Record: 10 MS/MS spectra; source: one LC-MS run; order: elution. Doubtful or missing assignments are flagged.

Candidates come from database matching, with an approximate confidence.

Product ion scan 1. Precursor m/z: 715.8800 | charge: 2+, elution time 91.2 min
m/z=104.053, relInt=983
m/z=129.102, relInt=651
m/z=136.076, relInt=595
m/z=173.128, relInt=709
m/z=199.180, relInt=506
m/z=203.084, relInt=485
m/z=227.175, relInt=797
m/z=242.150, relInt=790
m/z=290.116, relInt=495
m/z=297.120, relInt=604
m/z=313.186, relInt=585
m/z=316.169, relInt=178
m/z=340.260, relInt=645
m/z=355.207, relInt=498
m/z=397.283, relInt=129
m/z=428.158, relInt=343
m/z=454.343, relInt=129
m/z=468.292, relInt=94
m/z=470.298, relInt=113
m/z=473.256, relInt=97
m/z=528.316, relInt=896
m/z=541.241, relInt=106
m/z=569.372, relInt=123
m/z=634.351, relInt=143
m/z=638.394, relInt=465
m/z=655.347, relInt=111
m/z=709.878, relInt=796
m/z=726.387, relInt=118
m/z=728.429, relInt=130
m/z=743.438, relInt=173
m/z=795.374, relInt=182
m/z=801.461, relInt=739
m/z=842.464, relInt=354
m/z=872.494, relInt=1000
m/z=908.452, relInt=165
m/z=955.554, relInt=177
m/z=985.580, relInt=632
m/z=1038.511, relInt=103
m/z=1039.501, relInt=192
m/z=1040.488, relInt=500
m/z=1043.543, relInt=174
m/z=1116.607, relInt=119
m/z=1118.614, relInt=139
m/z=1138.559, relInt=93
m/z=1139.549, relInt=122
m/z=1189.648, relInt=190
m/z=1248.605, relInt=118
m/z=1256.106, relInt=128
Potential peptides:
* EGGAMLAYGLIHAK | confident, 99%
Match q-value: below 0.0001
Fragment ions:
m/z=104.053, relInt=983, assignment=immonium M
m/z=129.102, relInt=651, assignment=y1-18
m/z=136.076, relInt=595, assignment=immonium Y
m/z=173.128, relInt=709, assignment=?
m/z=199.180, relInt=506, assignment=?
m/z=203.084, relInt=485, assignment=?
m/z=227.175, relInt=797, assignment=?
m/z=242.150, relInt=790, assignment=?
m/z=290.116, relInt=495, assignment=?
m/z=297.120, relInt=604, assignment=b4-18
m/z=313.186, relInt=585, assignment=?
m/z=316.169, relInt=178, assignment=int. AML
m/z=340.260, relInt=645, assignment=?
m/z=355.207, relInt=498, assignment=y3
m/z=397.283, relInt=129, assignment=?
m/z=428.158, relInt=343, assignment=b5-18
m/z=454.343, relInt=129, assignment=?
m/z=468.292, relInt=94, assignment=y4
m/z=470.298, relInt=113, assignment=?
m/z=473.256, relInt=97, assignment=?
m/z=528.316, relInt=896, assignment=?
m/z=541.241, relInt=106, assignment=b6-18
m/z=569.372, relInt=123, assignment=?
m/z=634.351, relInt=143, assignment=?
m/z=638.394, relInt=465, assignment=y6
m/z=655.347, relInt=111, assignment=?
m/z=709.878, relInt=796, assignment=?
m/z=726.387, relInt=118, assignment=?
m/z=728.429, relInt=130, assignment=?
m/z=743.438, relInt=173, assignment=?
m/z=795.374, relInt=182, assignment=?
m/z=801.461, relInt=739, assignment=y7
m/z=842.464, relInt=354, assignment=?
m/z=872.494, relInt=1000, assignment=y8
m/z=908.452, relInt=165, assignment=?
m/z=955.554, relInt=177, assignment=?
m/z=985.580, relInt=632, assignment=y9
m/z=1038.511, relInt=103, assignment=?
m/z=1039.501, relInt=192, assignment=?
m/z=1040.488, relInt=500, assignment=?
m/z=1043.543, relInt=174, assignment=?
m/z=1116.607, relInt=119, assignment=y10
m/z=1118.614, relInt=139, assignment=?
m/z=1138.559, relInt=93, assignment=?
m/z=1139.549, relInt=122, assignment=?
m/z=1189.648, relInt=190, assignment=?
m/z=1248.605, relInt=118, assignment=?
m/z=1256.106, relInt=128, assignment=?

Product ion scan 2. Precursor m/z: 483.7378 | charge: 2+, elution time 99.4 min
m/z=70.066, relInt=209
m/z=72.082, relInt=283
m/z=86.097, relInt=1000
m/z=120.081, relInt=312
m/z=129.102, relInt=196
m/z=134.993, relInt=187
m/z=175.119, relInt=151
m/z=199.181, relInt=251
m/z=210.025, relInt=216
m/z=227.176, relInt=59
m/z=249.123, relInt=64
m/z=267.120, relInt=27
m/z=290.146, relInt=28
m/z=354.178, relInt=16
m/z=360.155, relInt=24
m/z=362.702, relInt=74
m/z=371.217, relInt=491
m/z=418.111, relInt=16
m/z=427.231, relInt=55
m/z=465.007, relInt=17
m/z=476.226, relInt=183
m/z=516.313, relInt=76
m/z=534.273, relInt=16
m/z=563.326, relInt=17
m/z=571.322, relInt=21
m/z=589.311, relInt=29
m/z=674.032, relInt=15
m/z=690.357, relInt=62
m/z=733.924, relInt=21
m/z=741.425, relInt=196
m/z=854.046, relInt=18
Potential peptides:
* EFTLWDR | confident, 99%
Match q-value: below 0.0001
Fragment ions:
m/z=70.066, relInt=209, assignment=?
m/z=72.082, relInt=283, assignment=?
m/z=86.097, relInt=1000, assignment=immonium L/I
m/z=120.081, relInt=312, assignment=immonium F
m/z=129.102, relInt=196, assignment=?
m/z=134.993, relInt=187, assignment=?
m/z=175.119, relInt=151, assignment=y1
m/z=199.181, relInt=251, assignment=?
m/z=210.025, relInt=216, assignment=?
m/z=227.176, relInt=59, assignment=?
m/z=249.123, relInt=64, assignment=a2
m/z=267.120, relInt=27, assignment=?
m/z=290.146, relInt=28, assignment=y2
m/z=354.178, relInt=16, assignment=?
m/z=360.155, relInt=24, assignment=b3-18
m/z=362.702, relInt=74, assignment=?
m/z=371.217, relInt=491, assignment=?
m/z=418.111, relInt=16, assignment=?
m/z=427.231, relInt=55, assignment=?
m/z=465.007, relInt=17, assignment=?
m/z=476.226, relInt=183, assignment=y3
m/z=516.313, relInt=76, assignment=?
m/z=534.273, relInt=16, assignment=?
m/z=563.326, relInt=17, assignment=?
m/z=571.322, relInt=21, assignment=?
m/z=589.311, relInt=29, assignment=y4
m/z=674.032, relInt=15, assignment=?
m/z=690.357, relInt=62, assignment=y5
m/z=733.924, relInt=21, assignment=?
m/z=741.425, relInt=196, assignment=?
m/z=854.046, relInt=18, assignment=?

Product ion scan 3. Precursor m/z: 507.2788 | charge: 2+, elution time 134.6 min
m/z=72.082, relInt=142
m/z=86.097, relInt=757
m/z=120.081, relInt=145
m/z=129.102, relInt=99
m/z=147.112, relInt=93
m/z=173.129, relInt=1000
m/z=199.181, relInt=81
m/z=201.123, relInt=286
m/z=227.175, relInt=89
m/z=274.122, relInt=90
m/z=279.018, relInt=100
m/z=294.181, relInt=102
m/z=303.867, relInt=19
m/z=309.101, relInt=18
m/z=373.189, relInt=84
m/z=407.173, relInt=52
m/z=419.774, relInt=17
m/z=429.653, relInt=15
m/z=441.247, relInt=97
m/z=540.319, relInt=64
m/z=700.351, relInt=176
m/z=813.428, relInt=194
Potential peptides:
* SLLC[Carbamidomethyl]VFFK | confident, 99%
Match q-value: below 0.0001
Fragment ions:
m/z=72.082, relInt=142, assignment=immonium V
m/z=86.097, relInt=757, assignment=immonium L/I
m/z=120.081, relInt=145, assignment=immonium F
m/z=129.102, relInt=99, assignment=y1-18
m/z=147.112, relInt=93, assignment=y1
m/z=173.129, relInt=1000, assignment=a2
m/z=199.181, relInt=81, assignment=int. LL-28
m/z=201.123, relInt=286, assignment=b2
m/z=227.175, relInt=89, assignment=int. LL
m/z=274.122, relInt=90, assignment=int. LC[Carbamidomethyl]
m/z=279.018, relInt=100, assignment=?
m/z=294.181, relInt=102, assignment=y2
m/z=303.867, relInt=19, assignment=?
m/z=309.101, relInt=18, assignment=?
m/z=373.189, relInt=84, assignment=int. LC[Carbamidomethyl]V
m/z=407.173, relInt=52, assignment=int. C[Carbamidomethyl]VF
m/z=419.774, relInt=17, assignment=?
m/z=429.653, relInt=15, assignment=?
m/z=441.247, relInt=97, assignment=y3
m/z=540.319, relInt=64, assignment=y4
m/z=700.351, relInt=176, assignment=y5
m/z=813.428, relInt=194, assignment=y6

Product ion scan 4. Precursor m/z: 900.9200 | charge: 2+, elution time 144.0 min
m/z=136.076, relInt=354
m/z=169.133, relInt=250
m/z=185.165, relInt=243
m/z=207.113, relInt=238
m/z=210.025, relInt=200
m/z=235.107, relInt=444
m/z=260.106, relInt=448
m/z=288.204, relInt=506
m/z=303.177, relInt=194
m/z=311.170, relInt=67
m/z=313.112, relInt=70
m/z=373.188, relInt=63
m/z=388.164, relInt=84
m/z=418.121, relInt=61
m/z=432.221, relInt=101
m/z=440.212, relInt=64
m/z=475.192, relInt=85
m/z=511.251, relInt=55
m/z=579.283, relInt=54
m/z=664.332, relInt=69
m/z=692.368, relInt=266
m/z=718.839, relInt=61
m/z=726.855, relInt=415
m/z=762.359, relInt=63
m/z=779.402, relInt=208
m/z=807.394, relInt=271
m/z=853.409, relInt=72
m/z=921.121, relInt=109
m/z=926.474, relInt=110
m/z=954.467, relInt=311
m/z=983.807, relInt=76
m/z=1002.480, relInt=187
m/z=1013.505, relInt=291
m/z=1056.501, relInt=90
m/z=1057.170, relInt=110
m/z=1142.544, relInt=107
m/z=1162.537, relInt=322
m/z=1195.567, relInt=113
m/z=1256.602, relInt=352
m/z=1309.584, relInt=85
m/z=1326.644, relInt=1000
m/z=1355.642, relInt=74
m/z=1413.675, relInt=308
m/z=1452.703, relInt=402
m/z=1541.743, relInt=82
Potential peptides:
* VC[Carbamidomethyl]QSPFQFDLFEQR | confident, 99%
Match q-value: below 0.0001
Fragment ions:
m/z=136.076, relInt=354, assignment=?
m/z=169.133, relInt=250, assignment=?
m/z=185.165, relInt=243, assignment=?
m/z=207.113, relInt=238, assignment=?
m/z=210.025, relInt=200, assignment=?
m/z=235.107, relInt=444, assignment=?
m/z=260.106, relInt=448, assignment=b2
m/z=288.204, relInt=506, assignment=?
m/z=303.177, relInt=194, assignment=y2
m/z=311.170, relInt=67, assignment=?
m/z=313.112, relInt=70, assignment=?
m/z=373.188, relInt=63, assignment=int. PFQ
m/z=388.164, relInt=84, assignment=b3
m/z=418.121, relInt=61, assignment=?
m/z=432.221, relInt=101, assignment=y3
m/z=440.212, relInt=64, assignment=?
m/z=475.192, relInt=85, assignment=b4
m/z=511.251, relInt=55, assignment=?
m/z=579.283, relInt=54, assignment=y4
m/z=664.332, relInt=69, assignment=?
m/z=692.368, relInt=266, assignment=y5
m/z=718.839, relInt=61, assignment=?
m/z=726.855, relInt=415, assignment=?
m/z=762.359, relInt=63, assignment=y12-18(2+)
m/z=779.402, relInt=208, assignment=?
m/z=807.394, relInt=271, assignment=y6
m/z=853.409, relInt=72, assignment=?
m/z=921.121, relInt=109, assignment=?
m/z=926.474, relInt=110, assignment=?
m/z=954.467, relInt=311, assignment=y7
m/z=983.807, relInt=76, assignment=?
m/z=1002.480, relInt=187, assignment=?
m/z=1013.505, relInt=291, assignment=?
m/z=1056.501, relInt=90, assignment=?
m/z=1057.170, relInt=110, assignment=?
m/z=1142.544, relInt=107, assignment=?
m/z=1162.537, relInt=322, assignment=?
m/z=1195.567, relInt=113, assignment=?
m/z=1256.602, relInt=352, assignment=?
m/z=1309.584, relInt=85, assignment=?
m/z=1326.644, relInt=1000, assignment=y10
m/z=1355.642, relInt=74, assignment=?
m/z=1413.675, relInt=308, assignment=y11
m/z=1452.703, relInt=402, assignment=?
m/z=1541.743, relInt=82, assignment=y12

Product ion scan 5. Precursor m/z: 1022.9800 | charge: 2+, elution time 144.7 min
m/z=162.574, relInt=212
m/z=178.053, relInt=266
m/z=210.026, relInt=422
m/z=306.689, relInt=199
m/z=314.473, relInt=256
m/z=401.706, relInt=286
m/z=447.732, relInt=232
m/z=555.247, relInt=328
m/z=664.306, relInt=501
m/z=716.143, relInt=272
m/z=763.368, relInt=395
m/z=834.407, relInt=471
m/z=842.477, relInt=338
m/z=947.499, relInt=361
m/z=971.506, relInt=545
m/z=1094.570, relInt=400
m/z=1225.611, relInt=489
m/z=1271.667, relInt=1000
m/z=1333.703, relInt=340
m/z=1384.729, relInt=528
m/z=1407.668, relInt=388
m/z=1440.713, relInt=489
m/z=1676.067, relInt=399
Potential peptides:
* STNSDTTIMFLAVYNPDR | fairly confident, 90%
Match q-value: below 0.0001
Fragment ions:
m/z=162.574, relInt=212, assignment=?
m/z=178.053, relInt=266, assignment=?
m/z=210.026, relInt=422, assignment=?
m/z=306.689, relInt=199, assignment=?
m/z=314.473, relInt=256, assignment=?
m/z=401.706, relInt=286, assignment=?
m/z=447.732, relInt=232, assignment=?
m/z=555.247, relInt=328, assignment=?
m/z=664.306, relInt=501, assignment=y5
m/z=716.143, relInt=272, assignment=?
m/z=763.368, relInt=395, assignment=y6
m/z=834.407, relInt=471, assignment=y7
m/z=842.477, relInt=338, assignment=?
m/z=947.499, relInt=361, assignment=y8
m/z=971.506, relInt=545, assignment=?
m/z=1094.570, relInt=400, assignment=y9
m/z=1225.611, relInt=489, assignment=y10
m/z=1271.667, relInt=1000, assignment=?
m/z=1333.703, relInt=340, assignment=?
m/z=1384.729, relInt=528, assignment=?
m/z=1407.668, relInt=388, assignment=?
m/z=1440.713, relInt=489, assignment=?
m/z=1676.067, relInt=399, assignment=?

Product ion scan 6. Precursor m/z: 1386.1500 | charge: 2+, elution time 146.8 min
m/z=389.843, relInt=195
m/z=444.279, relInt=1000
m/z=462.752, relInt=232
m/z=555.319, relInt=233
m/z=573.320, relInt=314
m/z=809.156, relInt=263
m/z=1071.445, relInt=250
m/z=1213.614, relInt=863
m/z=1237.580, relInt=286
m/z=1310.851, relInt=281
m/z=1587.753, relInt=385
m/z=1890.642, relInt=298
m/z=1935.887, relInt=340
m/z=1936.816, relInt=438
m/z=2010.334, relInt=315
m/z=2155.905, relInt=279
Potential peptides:
* IGFNIAGYGC[Carbamidomethyl]MTC[Carbamidomethyl]IGNSGPLDEPVTK | tentative, 60%
Fragment ions:
m/z=389.843, relInt=195, assignment=?
m/z=444.279, relInt=1000, assignment=y4
m/z=462.752, relInt=232, assignment=?
m/z=555.319, relInt=233, assignment=y5-18
m/z=573.320, relInt=314, assignment=y5
m/z=809.156, relInt=263, assignment=?
m/z=1071.445, relInt=250, assignment=?
m/z=1213.614, relInt=863, assignment=y12
m/z=1237.580, relInt=286, assignment=?
m/z=1310.851, relInt=281, assignment=?
m/z=1587.753, relInt=385, assignment=y15
m/z=1890.642, relInt=298, assignment=?
m/z=1935.887, relInt=340, assignment=y18
m/z=1936.816, relInt=438, assignment=?
m/z=2010.334, relInt=315, assignment=?
m/z=2155.905, relInt=279, assignment=y20

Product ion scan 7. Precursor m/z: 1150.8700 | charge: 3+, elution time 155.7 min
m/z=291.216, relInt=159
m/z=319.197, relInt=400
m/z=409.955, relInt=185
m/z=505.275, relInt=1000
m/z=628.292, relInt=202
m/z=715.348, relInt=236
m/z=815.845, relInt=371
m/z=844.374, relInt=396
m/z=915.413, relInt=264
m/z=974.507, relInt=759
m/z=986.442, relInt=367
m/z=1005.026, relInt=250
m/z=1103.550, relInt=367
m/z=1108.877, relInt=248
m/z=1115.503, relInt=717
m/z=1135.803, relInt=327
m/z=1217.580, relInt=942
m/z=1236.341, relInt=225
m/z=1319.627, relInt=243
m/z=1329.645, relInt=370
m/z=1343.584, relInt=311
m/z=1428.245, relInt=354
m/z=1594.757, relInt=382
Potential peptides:
* NREIDSEAAELDGDDLIDYVNENQNLWTAK | fairly confident, 90%
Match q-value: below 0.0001
Fragment ions:
m/z=291.216, relInt=159, assignment=?
m/z=319.197, relInt=400, assignment=y3
m/z=409.955, relInt=185, assignment=?
m/z=505.275, relInt=1000, assignment=y4
m/z=628.292, relInt=202, assignment=?
m/z=715.348, relInt=236, assignment=b6
m/z=815.845, relInt=371, assignment=b15(2+)
m/z=844.374, relInt=396, assignment=b7
m/z=915.413, relInt=264, assignment=b8
m/z=974.507, relInt=759, assignment=y8
m/z=986.442, relInt=367, assignment=b9
m/z=1005.026, relInt=250, assignment=?
m/z=1103.550, relInt=367, assignment=y9
m/z=1108.877, relInt=248, assignment=?
m/z=1115.503, relInt=717, assignment=b10
m/z=1135.803, relInt=327, assignment=?
m/z=1217.580, relInt=942, assignment=y10
m/z=1236.341, relInt=225, assignment=?
m/z=1319.627, relInt=243, assignment=?
m/z=1329.645, relInt=370, assignment=?
m/z=1343.584, relInt=311, assignment=b12
m/z=1428.245, relInt=354, assignment=?
m/z=1594.757, relInt=382, assignment=y13

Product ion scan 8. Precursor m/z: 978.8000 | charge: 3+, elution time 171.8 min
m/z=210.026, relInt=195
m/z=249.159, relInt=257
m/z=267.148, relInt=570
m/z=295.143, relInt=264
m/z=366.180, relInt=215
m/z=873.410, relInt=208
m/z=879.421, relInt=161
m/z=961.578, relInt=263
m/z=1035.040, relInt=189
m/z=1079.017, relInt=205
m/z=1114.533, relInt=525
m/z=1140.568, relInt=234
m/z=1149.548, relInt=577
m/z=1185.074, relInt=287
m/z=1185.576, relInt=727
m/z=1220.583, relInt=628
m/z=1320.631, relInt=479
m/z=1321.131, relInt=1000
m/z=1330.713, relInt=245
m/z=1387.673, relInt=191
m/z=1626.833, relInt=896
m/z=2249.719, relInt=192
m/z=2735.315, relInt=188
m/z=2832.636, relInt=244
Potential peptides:
* FFAEAAAAMSSSHPQSSYNFLLSMIAR | tentative, 60%
Fragment ions:
m/z=210.026, relInt=195, assignment=?
m/z=249.159, relInt=257, assignment=?
m/z=267.148, relInt=570, assignment=a2
m/z=295.143, relInt=264, assignment=b2
m/z=366.180, relInt=215, assignment=b3
m/z=873.410, relInt=208, assignment=?
m/z=879.421, relInt=161, assignment=?
m/z=961.578, relInt=263, assignment=?
m/z=1035.040, relInt=189, assignment=?
m/z=1079.017, relInt=205, assignment=?
m/z=1114.533, relInt=525, assignment=?
m/z=1140.568, relInt=234, assignment=?
m/z=1149.548, relInt=577, assignment=y21(2+)
m/z=1185.074, relInt=287, assignment=y22(2+)
m/z=1185.576, relInt=727, assignment=y22(2+) 13C
m/z=1220.583, relInt=628, assignment=y23(2+)
m/z=1320.631, relInt=479, assignment=y25(2+)
m/z=1321.131, relInt=1000, assignment=y25(2+) 13C
m/z=1330.713, relInt=245, assignment=?
m/z=1387.673, relInt=191, assignment=?
m/z=1626.833, relInt=896, assignment=y14
m/z=2249.719, relInt=192, assignment=?
m/z=2735.315, relInt=188, assignment=?
m/z=2832.636, relInt=244, assignment=?

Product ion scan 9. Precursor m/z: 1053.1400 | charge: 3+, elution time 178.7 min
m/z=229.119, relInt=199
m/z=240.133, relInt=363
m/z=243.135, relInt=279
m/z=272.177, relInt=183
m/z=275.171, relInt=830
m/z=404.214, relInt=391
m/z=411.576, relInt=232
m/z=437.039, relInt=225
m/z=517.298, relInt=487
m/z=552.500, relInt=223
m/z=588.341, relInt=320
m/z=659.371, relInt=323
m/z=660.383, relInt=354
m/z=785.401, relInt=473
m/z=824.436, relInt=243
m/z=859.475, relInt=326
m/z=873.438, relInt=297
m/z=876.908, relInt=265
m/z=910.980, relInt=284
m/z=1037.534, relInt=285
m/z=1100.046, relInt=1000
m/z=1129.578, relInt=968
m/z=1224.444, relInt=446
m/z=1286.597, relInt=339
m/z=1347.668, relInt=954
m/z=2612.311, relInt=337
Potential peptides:
* TAPC[Carbamidomethyl]NSEDYADVDC[Carbamidomethyl]LVAFGADNIAAIEKQ | fairly confident, 90%
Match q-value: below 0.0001
Fragment ions:
m/z=229.119, relInt=199, assignment=?
m/z=240.133, relInt=363, assignment=?
m/z=243.135, relInt=279, assignment=int. IE
m/z=272.177, relInt=183, assignment=?
m/z=275.171, relInt=830, assignment=y2
m/z=404.214, relInt=391, assignment=y3
m/z=411.576, relInt=232, assignment=?
m/z=437.039, relInt=225, assignment=?
m/z=517.298, relInt=487, assignment=y4
m/z=552.500, relInt=223, assignment=?
m/z=588.341, relInt=320, assignment=y5
m/z=659.371, relInt=323, assignment=y6
m/z=660.383, relInt=354, assignment=?
m/z=785.401, relInt=473, assignment=?
m/z=824.436, relInt=243, assignment=?
m/z=859.475, relInt=326, assignment=?
m/z=873.438, relInt=297, assignment=?
m/z=876.908, relInt=265, assignment=?
m/z=910.980, relInt=284, assignment=?
m/z=1037.534, relInt=285, assignment=?
m/z=1100.046, relInt=1000, assignment=?
m/z=1129.578, relInt=968, assignment=y11
m/z=1224.444, relInt=446, assignment=b11
m/z=1286.597, relInt=339, assignment=?
m/z=1347.668, relInt=954, assignment=y13
m/z=2612.311, relInt=337, assignment=?

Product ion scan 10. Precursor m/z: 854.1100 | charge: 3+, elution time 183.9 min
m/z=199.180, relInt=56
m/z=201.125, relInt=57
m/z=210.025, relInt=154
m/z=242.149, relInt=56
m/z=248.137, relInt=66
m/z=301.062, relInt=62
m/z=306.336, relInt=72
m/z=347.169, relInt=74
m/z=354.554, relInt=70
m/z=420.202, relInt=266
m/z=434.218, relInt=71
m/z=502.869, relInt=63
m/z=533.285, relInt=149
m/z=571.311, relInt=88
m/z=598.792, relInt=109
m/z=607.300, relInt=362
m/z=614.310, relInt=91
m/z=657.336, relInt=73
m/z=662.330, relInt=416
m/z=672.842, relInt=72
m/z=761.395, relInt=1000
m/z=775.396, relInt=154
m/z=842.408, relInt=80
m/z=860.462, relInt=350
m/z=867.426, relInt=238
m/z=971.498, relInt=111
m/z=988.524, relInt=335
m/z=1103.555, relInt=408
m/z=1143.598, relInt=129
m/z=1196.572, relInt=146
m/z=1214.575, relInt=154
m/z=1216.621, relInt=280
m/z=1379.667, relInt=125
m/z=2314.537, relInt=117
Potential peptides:
* QFAQGDRIDVTLLDQVVEIMNR | fairly confident, 90%
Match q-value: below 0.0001
Fragment ions:
m/z=199.180, relInt=56, assignment=?
m/z=201.125, relInt=57, assignment=?
m/z=210.025, relInt=154, assignment=?
m/z=242.149, relInt=56, assignment=?
m/z=248.137, relInt=66, assignment=a2
m/z=301.062, relInt=62, assignment=?
m/z=306.336, relInt=72, assignment=?
m/z=347.169, relInt=74, assignment=b3
m/z=354.554, relInt=70, assignment=?
m/z=420.202, relInt=266, assignment=y3
m/z=434.218, relInt=71, assignment=?
m/z=502.869, relInt=63, assignment=?
m/z=533.285, relInt=149, assignment=y4
m/z=571.311, relInt=88, assignment=?
m/z=598.792, relInt=109, assignment=?
m/z=607.300, relInt=362, assignment=b11-18(2+)
m/z=614.310, relInt=91, assignment=?
m/z=657.336, relInt=73, assignment=?
m/z=662.330, relInt=416, assignment=y5
m/z=672.842, relInt=72, assignment=b12(2+)
m/z=761.395, relInt=1000, assignment=y6
m/z=775.396, relInt=154, assignment=?
m/z=842.408, relInt=80, assignment=b15-17(2+)
m/z=860.462, relInt=350, assignment=y7
m/z=867.426, relInt=238, assignment=?
m/z=971.498, relInt=111, assignment=y8-17
m/z=988.524, relInt=335, assignment=y8
m/z=1103.555, relInt=408, assignment=y9
m/z=1143.598, relInt=129, assignment=?
m/z=1196.572, relInt=146, assignment=?
m/z=1214.575, relInt=154, assignment=b11-17
m/z=1216.621, relInt=280, assignment=y10
m/z=1379.667, relInt=125, assignment=?
m/z=2314.537, relInt=117, assignment=?

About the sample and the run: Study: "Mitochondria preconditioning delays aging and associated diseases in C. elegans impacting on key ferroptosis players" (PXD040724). Species of origin: Caenorhabditis elegans. Recorded for this sample: material: whole worms; extract: tryptic digest of worm lysate. The sample was digested using trypsin. The peptides were measured on Q Exactive.